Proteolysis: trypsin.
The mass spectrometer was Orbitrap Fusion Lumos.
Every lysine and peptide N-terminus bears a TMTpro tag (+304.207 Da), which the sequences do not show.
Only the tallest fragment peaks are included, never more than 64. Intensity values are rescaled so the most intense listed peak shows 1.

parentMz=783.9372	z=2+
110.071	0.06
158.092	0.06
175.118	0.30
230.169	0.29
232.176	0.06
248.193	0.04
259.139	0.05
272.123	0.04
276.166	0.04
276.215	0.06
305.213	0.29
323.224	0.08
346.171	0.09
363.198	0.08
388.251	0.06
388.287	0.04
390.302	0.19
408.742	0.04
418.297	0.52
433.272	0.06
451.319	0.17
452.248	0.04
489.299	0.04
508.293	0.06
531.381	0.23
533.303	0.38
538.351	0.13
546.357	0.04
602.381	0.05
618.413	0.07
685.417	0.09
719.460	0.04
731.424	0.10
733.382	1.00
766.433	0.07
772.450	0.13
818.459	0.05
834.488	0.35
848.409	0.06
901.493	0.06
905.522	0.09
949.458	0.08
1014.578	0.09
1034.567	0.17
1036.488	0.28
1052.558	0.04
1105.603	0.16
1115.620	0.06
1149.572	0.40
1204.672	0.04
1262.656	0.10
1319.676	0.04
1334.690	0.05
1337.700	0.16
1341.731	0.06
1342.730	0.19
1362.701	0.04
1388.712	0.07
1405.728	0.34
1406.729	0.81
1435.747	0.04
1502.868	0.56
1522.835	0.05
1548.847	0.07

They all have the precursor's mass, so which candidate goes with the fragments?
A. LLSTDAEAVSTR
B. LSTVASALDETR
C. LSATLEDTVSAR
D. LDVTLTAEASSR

A
The number of matched b and y ions is 18 for A, 4 for B, 5 for C and 4 for D.

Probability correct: 99%
Annotated peaks: 158.092 is y1-17 | 175.118 is y1 | 259.139 is y2-17 | 272.123 is int. AEA | 276.166 is y2 | 305.213 is whole tag | 346.171 is y3-17 | 363.198 is y3 | 390.302 is a1 | 418.297 is b1 | 531.381 is b2 | 533.303 is y5 | 618.413 is b3 | 719.460 is b4 | 733.382 is y7 | 834.488 is b5 | 848.409 is y8 | 905.522 is b6 | 949.458 is y9 | 1034.567 is b7 | 1036.488 is y10 | 1105.603 is b8 | 1149.572 is y11 | 1204.672 is b9